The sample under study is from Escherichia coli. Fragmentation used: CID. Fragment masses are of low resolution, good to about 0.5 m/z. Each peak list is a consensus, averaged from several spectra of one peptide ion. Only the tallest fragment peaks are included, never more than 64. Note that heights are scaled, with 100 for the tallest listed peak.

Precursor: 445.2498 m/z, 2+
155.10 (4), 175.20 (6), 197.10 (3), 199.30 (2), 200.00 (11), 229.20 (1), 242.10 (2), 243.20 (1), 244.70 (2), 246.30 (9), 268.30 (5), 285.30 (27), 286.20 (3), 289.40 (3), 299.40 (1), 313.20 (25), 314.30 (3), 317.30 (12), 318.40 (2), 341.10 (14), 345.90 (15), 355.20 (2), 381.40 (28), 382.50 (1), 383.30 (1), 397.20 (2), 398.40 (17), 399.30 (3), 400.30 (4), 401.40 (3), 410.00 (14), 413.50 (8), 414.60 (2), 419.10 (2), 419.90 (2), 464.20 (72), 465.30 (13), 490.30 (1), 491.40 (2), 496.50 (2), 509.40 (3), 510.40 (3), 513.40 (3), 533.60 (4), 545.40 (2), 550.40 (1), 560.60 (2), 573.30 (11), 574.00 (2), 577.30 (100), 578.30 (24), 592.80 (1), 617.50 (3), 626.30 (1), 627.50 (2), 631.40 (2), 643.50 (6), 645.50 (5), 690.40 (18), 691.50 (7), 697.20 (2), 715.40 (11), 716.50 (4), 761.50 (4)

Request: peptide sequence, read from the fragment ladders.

The precursor ion at m/z 445.2498 carries charge 2+, so its neutral mass is 888.485 Da.

y series (read from the C-terminus; start 19.018, water plus a proton):
y1 175.20: +156.18 = R
y2 246.30: +71.10 = A
y3 317.30: +71.00 = A
y4 464.20: +146.90 = a mass that would fit F, or M(+15.99)
y5 577.30: +113.10 = L/I
y6 690.40: +113.10 = L/I
y7 761.50: +71.10 = A
Spacing between the final y ion and MH+: 127.99 = perhaps K/Q, or A + G (order unknown)

b ions, from the N-terminus, starting at a proton (1.007):
b? 200.00: +198.99 = perhaps A + K/Q (order unknown)
b? 313.20: +113.20 = L/I
b? 573.30: +260.10 = perhaps E + M, or F + L/I, or L/I + M(+15.99), or P + Y (order unknown)
b? 715.40: +142.10 = a mass that would fit A + A
Mass difference, last b ion to MH+ minus H2O: 156.08 = R

So far the sequence reads [127.99 Da]ALL[146.90 Da]AAR, with masses in place of the unread parts. Mass does not tell L from I, so L stands for either.

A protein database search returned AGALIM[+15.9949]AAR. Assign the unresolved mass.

The gap of 127.99 is AG, calculated 128.059.
The gap of 146.90 is M[+15.9949], calculated 147.035.
Whole peptide: calculated 888.485 Da, measured 888.485.

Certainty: high
What each peak is: 577.30 -> y_5; 464.20 -> y_4; 381.40 -> y_7^2+; 313.20 -> b_4; 578.30 -> y_5 iso1; 690.40 -> y_6; 345.90 -> y_6^2+; 410.00 -> y_8^2+; 465.30 -> y_4 iso1; 317.30 -> y_3; 200.00 -> b_3; 715.40 -> b_8; 573.30 -> b_6; 246.30 -> y_2; 691.50 -> y_6 iso1; 175.20 -> y_1; 761.50 -> y_7; 716.50 -> b_8 iso1